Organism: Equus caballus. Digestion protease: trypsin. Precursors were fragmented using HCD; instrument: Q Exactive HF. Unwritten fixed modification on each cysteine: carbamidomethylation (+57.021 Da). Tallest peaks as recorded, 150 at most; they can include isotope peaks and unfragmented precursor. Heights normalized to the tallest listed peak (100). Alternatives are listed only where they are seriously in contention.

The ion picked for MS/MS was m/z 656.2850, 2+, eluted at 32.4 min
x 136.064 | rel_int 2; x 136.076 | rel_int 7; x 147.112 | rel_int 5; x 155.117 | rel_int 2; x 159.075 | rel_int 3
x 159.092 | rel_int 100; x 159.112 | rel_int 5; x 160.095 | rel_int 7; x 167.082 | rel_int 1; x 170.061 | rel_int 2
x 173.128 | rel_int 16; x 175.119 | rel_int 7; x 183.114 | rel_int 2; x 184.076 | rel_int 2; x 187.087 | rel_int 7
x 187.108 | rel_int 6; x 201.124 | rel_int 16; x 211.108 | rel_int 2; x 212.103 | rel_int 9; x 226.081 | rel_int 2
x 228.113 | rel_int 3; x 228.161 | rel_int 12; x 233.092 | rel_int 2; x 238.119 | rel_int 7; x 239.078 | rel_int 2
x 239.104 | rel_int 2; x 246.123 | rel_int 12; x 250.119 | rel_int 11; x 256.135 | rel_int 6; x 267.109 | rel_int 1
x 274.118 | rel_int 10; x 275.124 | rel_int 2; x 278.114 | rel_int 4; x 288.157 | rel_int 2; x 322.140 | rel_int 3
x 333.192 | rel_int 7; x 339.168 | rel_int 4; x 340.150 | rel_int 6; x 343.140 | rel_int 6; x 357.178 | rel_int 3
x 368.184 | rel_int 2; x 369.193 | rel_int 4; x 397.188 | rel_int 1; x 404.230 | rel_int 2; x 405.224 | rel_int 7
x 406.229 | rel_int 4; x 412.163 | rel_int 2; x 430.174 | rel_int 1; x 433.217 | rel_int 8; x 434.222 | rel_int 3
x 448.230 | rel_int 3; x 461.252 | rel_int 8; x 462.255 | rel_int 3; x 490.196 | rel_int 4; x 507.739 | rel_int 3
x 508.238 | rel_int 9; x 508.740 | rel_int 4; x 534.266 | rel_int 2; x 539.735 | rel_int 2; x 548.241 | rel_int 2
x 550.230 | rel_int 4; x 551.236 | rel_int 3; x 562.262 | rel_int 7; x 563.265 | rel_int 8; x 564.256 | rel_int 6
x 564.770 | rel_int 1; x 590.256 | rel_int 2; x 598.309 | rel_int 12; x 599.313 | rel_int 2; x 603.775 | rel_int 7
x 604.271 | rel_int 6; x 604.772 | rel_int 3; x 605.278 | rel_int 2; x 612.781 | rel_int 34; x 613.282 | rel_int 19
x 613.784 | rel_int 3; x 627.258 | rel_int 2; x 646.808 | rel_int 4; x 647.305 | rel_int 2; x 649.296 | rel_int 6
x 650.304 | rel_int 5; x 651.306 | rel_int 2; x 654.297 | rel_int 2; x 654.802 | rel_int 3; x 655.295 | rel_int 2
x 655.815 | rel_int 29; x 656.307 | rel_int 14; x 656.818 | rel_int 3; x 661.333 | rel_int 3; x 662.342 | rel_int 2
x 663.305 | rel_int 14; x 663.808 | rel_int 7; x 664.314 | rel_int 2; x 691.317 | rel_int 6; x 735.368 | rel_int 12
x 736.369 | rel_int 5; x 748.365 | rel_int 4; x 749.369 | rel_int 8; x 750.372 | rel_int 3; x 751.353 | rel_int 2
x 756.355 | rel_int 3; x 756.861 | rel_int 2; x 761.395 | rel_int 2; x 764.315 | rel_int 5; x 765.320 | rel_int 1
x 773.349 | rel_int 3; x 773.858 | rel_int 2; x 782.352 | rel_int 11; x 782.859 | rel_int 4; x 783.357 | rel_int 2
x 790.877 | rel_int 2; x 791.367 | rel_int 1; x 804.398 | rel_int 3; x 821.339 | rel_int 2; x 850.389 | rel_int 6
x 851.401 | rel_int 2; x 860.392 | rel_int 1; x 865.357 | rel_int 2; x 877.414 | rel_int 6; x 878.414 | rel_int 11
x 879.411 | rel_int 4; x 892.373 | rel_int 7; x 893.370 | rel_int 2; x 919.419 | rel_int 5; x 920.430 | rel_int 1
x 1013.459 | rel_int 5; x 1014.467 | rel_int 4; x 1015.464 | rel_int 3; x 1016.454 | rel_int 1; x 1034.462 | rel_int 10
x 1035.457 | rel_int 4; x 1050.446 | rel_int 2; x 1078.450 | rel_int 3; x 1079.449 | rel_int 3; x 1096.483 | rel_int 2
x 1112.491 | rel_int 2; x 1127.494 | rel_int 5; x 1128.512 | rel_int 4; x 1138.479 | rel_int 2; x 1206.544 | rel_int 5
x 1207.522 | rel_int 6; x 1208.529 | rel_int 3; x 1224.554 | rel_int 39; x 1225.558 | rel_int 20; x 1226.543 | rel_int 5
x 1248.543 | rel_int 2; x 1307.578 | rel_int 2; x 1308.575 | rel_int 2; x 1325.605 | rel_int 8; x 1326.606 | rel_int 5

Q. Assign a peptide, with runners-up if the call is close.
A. NYDDIQDSWR
Assignment confidence: 99%
Other contenders: n/a

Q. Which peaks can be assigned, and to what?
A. 175.12 -> y1 | 448.23 -> y3 | 563.27 -> y4 | 691.32 -> y5 | 804.40 -> y6 | 919.42 -> y7 | 1034.46 -> y8 | 278.11 -> b2 | 1016.45 -> y8-H2O | 590.26 -> y9-H2O 2+ | 250.12 -> a2 | 357.18 -> int. DIQ | 136.08 -> imm Y | 159.09 -> imm W | 160.10 -> imm W M+1 | 1035.46 -> y8 M+1

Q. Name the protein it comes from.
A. Alpha-galactosidase (NAGA, A0A3Q2HXM5), residues 218 to 227.

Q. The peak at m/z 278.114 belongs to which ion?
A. At m/z 278.114: b2, corresponding to the first 2 residues (NY), charge 1+.

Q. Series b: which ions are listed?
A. b2.